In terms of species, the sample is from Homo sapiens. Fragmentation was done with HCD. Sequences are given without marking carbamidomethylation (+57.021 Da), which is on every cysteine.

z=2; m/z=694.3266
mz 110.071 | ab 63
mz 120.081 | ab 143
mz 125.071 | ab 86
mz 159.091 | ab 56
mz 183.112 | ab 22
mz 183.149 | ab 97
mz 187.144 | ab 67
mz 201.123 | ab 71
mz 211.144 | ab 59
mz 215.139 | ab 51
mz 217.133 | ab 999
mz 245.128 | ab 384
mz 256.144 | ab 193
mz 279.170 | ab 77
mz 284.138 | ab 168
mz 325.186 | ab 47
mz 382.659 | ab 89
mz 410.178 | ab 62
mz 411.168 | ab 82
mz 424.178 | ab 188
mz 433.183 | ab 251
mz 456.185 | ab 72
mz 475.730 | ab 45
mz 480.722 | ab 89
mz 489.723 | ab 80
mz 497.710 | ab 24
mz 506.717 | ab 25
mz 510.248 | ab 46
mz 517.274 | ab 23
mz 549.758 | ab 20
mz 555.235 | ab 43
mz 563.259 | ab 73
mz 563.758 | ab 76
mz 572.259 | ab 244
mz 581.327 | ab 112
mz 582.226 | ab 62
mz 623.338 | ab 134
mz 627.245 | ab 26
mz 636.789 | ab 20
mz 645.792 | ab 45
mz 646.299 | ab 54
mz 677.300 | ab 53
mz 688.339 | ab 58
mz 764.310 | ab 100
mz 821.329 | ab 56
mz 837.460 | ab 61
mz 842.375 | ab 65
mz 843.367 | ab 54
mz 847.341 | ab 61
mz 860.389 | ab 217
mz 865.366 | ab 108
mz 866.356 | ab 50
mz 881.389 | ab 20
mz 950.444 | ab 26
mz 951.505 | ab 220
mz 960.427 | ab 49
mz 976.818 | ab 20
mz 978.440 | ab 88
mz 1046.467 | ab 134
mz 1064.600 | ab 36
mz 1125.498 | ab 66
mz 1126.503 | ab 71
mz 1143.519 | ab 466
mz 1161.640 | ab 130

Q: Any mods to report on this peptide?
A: No, nothing to report.

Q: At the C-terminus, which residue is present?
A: F, phenylalanine.

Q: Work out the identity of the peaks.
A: 279.170 = y2 | 517.274 = y4 | 688.339 = y6 | 860.389 = y8 | 1046.467 = y9 | 1143.519 = y10 | 572.259 = y10^2+ | 645.792 = y11^2+ | 245.128 = b2 | 555.235 = b10^2+ | 842.375 = y8-H2O | 843.367 = y8-NH3 | 1125.498 = y10-H2O | 1126.503 = y10-NH3 | 563.259 = y10-H2O^2+ | 636.789 = y11-H2O^2+ | 510.248 = b4-H2O | 217.133 = a2 | 187.144 = internal TL-CO | 215.139 = internal TL | 256.144 = internal PW-CO | 284.138 = internal PW | 410.178 = internal GNHT | 456.185 = internal PWGD | 110.071 = imm. H | 120.081 = imm. F | 159.091 = imm. W | 563.758 = y10-H2O^2+ iso1 | 646.299 = y11^2+ iso1

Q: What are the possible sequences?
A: PFPWGDGNHTLF (99%)